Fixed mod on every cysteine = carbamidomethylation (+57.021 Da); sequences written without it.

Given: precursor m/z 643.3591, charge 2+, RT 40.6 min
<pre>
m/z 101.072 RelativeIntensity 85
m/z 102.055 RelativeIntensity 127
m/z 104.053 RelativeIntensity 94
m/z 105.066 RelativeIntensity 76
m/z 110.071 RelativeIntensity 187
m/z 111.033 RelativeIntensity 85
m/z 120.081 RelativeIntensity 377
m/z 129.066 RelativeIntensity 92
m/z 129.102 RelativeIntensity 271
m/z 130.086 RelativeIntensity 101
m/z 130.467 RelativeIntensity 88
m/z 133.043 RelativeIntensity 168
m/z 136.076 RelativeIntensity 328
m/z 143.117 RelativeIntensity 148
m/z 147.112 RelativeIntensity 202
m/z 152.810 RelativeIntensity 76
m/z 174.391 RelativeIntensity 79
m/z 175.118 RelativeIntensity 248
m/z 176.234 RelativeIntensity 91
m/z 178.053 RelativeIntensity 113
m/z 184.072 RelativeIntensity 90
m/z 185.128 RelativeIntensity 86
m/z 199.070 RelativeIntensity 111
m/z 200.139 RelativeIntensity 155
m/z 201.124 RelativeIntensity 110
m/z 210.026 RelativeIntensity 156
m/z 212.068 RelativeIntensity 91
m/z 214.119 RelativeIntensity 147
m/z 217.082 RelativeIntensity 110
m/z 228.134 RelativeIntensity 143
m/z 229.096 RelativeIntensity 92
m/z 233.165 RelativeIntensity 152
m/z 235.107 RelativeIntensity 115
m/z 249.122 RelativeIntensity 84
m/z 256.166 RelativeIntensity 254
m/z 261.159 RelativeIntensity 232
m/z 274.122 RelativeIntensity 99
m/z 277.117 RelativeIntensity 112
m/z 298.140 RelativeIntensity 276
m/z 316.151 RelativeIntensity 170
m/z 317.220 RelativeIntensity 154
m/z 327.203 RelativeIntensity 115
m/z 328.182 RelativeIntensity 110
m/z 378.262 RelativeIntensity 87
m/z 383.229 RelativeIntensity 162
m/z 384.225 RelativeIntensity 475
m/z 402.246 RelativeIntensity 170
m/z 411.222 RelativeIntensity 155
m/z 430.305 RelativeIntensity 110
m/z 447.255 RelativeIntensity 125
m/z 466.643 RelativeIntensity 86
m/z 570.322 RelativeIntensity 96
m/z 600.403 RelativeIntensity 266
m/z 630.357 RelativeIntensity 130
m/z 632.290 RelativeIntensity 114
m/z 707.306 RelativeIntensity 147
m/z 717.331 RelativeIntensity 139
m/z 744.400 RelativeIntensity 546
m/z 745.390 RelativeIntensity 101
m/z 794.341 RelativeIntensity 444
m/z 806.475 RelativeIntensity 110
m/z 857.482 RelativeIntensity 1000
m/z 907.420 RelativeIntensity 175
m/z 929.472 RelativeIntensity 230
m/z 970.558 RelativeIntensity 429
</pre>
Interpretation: ESVILNEVLNR [99%]
Modifications: none
Chemical formula: C55H96N16O19
Precursor mass error: -0.1 ppm
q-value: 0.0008
Neutral mass: 1284.704 Da
Labelled peaks:
175.118 → y1 +R
402.246 → y3 +LN
630.357 → y5 +EV
744.400 → y6 +N
857.482 → y7 +L
217.082 → b2 +ES
316.151 → b3 +V
570.322 → y10-NH3++
199.070 → b2-H2O
298.140 → b3-H2O
411.222 → b4-H2O
102.055 → a1
327.203 → VLN internal

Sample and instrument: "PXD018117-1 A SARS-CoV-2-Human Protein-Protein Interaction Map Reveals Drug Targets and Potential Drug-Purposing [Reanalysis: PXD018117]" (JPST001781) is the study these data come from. Digest: trypsin. Mass spectrometer used: Q Exactive Plus.